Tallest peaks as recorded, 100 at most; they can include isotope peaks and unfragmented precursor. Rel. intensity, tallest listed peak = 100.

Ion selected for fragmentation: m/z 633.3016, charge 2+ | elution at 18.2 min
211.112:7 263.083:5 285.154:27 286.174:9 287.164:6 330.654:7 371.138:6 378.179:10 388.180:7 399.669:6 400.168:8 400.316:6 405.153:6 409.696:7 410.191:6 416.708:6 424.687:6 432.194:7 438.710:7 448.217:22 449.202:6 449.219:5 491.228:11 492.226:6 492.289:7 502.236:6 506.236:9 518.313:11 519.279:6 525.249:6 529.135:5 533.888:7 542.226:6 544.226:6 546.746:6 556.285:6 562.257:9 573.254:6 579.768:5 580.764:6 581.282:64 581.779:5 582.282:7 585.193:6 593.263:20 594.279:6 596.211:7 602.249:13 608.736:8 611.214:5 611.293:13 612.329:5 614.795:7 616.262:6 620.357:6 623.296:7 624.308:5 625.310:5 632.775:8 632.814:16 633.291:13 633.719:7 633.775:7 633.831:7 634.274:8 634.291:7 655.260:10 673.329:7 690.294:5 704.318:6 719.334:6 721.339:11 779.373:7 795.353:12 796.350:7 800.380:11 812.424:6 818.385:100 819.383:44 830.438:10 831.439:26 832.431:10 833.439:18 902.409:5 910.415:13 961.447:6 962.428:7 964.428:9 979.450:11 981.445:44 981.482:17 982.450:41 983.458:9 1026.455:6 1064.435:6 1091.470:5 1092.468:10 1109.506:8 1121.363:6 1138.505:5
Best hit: [Carbamidomethyl]-VQYPQSQAC[Carbamidomethyl]K (confidence 85%); none of these (confidence 15%)
Mods: carbamidomethylation on the N-terminus and carbamidomethylation on C9; Bonds covered: 7 of 9; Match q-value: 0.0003; Order not fixed by the main ion series: A8-K10
Ions assigned: 285.15 = b2, 378.18 = y3, 409.70 = y7²⁺, 448.22 = b3, 449.22 = b3+i, 491.23 = y8²⁺, 506.24 = y4, 546.75 = y9-NH3²⁺, 593.26 = y5, 624.31 = p-H2O²⁺, 673.33 = b5, 721.34 = y6, 800.38 = y7-H2O, 818.39 = y7, 819.38 = y7+i, 964.43 = y8-NH3, 981.45 = y8, 982.45 = y8+i, 983.46 = y8+2i, 1092.47 = y9-NH3, 1109.51 = y9

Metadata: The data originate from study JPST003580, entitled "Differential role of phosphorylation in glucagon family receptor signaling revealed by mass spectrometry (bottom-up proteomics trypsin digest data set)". Organism of origin: Homo sapiens. The sample: strain: FreeStyle 293-F; material: cells; treatment: vehicle (DMSO); time: 10 min. Digestion: trypsin.